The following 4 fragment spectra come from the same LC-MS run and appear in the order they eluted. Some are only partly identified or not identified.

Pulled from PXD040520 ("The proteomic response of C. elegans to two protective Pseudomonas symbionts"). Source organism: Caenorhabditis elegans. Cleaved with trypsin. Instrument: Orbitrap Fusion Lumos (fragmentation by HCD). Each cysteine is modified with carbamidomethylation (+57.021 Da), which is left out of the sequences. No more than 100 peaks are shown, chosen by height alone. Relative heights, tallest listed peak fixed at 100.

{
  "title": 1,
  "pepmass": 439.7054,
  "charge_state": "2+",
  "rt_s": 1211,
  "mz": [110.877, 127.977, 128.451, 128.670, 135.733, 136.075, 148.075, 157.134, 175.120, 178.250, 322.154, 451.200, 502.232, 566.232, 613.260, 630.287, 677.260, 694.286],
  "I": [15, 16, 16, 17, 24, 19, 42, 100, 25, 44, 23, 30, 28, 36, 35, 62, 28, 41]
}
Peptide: ALQDEM[Oxidation]R - 95%
Matched intensity: 62% | Precursor neutral mass: 877.396 Da
Labelled peaks:
ion	m/z
a2	157.134
y1	175.120
y2	322.154
y3	451.200
y4-CH4SO	502.232
y4	566.232
y5-CH4SO	630.287
y5-NH3	677.260
y5	694.286

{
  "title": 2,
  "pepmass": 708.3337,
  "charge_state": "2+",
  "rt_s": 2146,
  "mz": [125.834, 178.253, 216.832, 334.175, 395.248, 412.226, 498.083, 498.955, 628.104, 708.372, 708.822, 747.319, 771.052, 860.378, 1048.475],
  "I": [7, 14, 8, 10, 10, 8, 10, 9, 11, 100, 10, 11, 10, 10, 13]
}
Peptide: NPGVTSISCDTHK - 70%
Precursor neutral mass: 1414.653 Da
Labelled peaks:
ion	m/z
y6	747.319
y7	860.378
y9	1048.475

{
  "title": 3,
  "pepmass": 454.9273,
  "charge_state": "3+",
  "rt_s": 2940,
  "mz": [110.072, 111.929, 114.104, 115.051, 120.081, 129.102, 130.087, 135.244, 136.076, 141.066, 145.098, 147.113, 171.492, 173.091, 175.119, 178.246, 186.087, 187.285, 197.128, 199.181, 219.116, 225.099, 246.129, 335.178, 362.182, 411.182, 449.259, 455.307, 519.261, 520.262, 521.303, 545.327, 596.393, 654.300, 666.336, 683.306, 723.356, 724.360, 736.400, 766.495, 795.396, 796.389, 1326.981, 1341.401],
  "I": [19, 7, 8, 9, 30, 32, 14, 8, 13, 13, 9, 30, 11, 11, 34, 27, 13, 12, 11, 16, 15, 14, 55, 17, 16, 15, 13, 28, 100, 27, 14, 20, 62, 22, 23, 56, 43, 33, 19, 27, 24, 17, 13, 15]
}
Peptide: CIHSVGLPRPVK - 90%
Matched intensity: 30% | Precursor neutral mass: 1361.760 Da
Labelled peaks:
ion	m/z
imm H	110.072
y1-H2O	129.102
y1-NH3	130.087
y1	147.113
a2	246.129
b3	411.182
p-NH3+++	449.259
y10++	545.327
y5	596.393
b6	654.300
y7	766.495

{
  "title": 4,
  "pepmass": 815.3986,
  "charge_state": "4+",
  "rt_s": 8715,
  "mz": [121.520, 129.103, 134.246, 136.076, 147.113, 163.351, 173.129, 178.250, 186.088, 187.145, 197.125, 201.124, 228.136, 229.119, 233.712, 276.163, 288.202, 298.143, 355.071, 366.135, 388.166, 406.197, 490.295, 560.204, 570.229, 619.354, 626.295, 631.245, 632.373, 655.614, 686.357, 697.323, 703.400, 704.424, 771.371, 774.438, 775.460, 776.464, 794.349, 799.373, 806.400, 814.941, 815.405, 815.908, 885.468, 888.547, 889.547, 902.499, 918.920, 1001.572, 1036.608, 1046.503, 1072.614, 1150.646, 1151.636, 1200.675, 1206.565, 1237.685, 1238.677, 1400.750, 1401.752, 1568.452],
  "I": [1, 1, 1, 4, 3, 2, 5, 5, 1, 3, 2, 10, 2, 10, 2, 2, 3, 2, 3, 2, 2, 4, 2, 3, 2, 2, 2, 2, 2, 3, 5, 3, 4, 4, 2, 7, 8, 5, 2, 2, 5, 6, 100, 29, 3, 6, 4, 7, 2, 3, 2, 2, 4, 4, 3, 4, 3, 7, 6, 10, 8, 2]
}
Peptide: unassigned
Precursor neutral mass: 3257.565 Da